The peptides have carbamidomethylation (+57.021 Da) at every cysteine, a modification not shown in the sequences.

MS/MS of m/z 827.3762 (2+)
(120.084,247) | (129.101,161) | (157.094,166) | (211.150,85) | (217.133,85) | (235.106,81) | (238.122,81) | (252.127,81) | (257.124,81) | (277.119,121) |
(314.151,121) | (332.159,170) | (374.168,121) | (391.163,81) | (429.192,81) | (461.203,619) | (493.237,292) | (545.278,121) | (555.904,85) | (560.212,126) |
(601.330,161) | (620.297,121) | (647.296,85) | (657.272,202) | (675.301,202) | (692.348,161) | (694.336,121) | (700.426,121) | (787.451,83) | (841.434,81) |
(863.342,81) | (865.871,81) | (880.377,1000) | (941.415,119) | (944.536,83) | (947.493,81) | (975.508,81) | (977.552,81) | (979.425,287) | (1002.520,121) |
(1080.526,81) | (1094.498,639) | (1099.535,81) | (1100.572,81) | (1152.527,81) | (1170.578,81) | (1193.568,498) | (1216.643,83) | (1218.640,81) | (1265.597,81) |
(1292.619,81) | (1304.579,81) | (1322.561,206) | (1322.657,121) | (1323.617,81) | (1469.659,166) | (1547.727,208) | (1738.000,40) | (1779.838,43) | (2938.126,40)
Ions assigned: 129.101 y1-18 | 257.124 AQG internal | 314.151 b3-18 | 332.159 b3 | 374.168 PFE internal | 461.203 b4 | 675.301 b6 | 863.342 y9-17 | 880.377 y9 | 1094.498 y11 | 1193.568 y12 | 1304.579 y13-18 | 1469.659 y14
Suggested sequence: SPFEVDVGMAQGDSSK
Posterior probability: 0.90
Mods: none
Elemental formula: C69H108N18O27S
Error: +1.6 ppm
Cleavages seen: 6 of 15
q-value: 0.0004
Measured neutral mass: 1652.738 Da
Residues the ladder does not order: S1-P2, G8-K16

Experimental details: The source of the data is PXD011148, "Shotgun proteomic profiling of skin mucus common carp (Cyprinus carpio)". The sample was obtained from Cyprinus carpio. Sample conditions: material: skin mucus; treatment: Ichthyophthirius multifiliis exposure by cohabitation; time: 9 days post-exposure; group: exposed 9 days. enzyme=trypsin. Acquisition instrument: TripleTOF 5600.